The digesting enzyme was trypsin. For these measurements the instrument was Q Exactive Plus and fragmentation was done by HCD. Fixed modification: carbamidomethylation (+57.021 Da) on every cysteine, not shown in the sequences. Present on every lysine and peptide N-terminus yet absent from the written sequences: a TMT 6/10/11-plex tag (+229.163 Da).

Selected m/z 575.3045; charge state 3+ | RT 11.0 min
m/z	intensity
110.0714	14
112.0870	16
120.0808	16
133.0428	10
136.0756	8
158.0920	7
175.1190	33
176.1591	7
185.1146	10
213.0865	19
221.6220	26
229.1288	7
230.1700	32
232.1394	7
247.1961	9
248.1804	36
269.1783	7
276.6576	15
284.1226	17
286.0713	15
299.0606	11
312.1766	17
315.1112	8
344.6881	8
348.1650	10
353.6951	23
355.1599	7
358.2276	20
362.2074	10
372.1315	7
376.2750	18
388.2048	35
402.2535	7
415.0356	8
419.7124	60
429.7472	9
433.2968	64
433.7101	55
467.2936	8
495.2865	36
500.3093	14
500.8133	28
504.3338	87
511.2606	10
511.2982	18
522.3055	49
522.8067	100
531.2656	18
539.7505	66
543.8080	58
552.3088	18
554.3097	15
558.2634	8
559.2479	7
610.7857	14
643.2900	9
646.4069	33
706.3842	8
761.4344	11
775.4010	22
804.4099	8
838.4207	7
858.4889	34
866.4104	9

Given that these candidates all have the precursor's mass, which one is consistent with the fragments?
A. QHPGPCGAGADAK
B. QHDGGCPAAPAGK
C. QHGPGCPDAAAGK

Answer: C (QHGPGCPDAAAGK). Matches among the b and y ions: 4 for A, 6 for B and 17 for C.

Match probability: 99%
Assigned peaks: 110.0714 -> Imm-H; 133.0428 -> Imm-C(cam); 230.1700 -> tag ion; 276.6576 -> b3++; 284.1226 -> int PDA; 315.1112 -> int PGC; 344.6881 -> b5-H2O++; 353.6951 -> b5++; 355.1599 -> int PDAA; 358.2276 -> b1; 372.1315 -> int GPGC; 376.2750 -> y1; 429.7472 -> y7++; 433.2968 -> y2; 433.7101 -> b6++; 467.2936 -> a2; 495.2865 -> b2; 504.3338 -> y3; 539.7505 -> b8++; 552.3088 -> b3; 610.7857 -> b10++; 646.4069 -> y5; 706.3842 -> b5; 761.4344 -> y6; 838.4207 -> a6; 858.4889 -> y7; 866.4104 -> b6